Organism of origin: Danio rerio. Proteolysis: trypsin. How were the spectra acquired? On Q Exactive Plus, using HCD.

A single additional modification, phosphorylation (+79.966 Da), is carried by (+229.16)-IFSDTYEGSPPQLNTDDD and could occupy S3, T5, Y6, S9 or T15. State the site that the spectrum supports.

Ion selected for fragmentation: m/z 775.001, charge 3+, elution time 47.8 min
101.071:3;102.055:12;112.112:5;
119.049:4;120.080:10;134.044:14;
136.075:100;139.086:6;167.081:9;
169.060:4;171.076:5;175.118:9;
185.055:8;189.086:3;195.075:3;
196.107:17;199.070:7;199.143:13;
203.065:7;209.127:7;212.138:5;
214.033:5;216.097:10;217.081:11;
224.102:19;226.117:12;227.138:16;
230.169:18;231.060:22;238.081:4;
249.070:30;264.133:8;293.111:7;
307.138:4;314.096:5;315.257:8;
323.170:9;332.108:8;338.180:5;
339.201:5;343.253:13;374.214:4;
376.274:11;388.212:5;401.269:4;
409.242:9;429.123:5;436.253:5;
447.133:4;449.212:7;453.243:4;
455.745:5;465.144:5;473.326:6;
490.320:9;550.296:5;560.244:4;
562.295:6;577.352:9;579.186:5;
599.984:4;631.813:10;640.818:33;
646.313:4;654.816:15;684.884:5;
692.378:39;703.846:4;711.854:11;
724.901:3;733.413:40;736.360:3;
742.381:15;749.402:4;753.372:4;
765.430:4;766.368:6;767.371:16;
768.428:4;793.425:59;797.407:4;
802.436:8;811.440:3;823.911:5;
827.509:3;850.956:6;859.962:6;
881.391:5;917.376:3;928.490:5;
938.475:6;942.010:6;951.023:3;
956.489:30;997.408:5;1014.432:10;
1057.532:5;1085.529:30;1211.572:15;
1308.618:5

Placement on S9 fits b6 at 956.489 and b7 at 1085.529; placement on Y6 does not. Evidence: b5 at 793.425, b6 at 956.489 and b7 at 1085.529. Fits S9. Does not fit T5. The ion evidence from b4 at 692.378, b5 at 793.425 and b6 at 956.489 matches a modified S9 and not a modification on S3. The position is S9, as in (+229.16)-IFSDTYEGS(+79.97)PPQLNTDDD.

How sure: high
Assignments:
101.071  Imm-Q
102.055  Imm-E
120.080  Imm-F
134.044  y1
136.075  Imm-Y
185.055  internal SD-H2O
189.086  internal DT-CO
199.070  internal DT-H2O
203.065  internal SD
216.097  internal NT
217.081  internal DT
226.117  internal PQ
230.169  tag ion
231.060  y2-H2O
249.070  y2
293.111  internal YE
314.096  internal TDD-H2O
315.257  a1
323.170  internal PPQ
332.108  internal TDD
339.201  internal PQL
343.253  b1
436.253  internal PPQL
447.133  y4-H2O
453.243  internal PQLN
465.144  y4
490.320  b2
550.296  internal PPQLN
577.352  b3
579.186  y5
692.378  b4
765.430  a5
793.425  b5
917.376  y8
928.490  a6
938.475  b6-H2O
956.489  b6
997.408  y9-NH3
1014.432  y9
1057.532  a7
1085.529  b7
1211.572  b9-H3PO4
1308.618  b10-H3PO4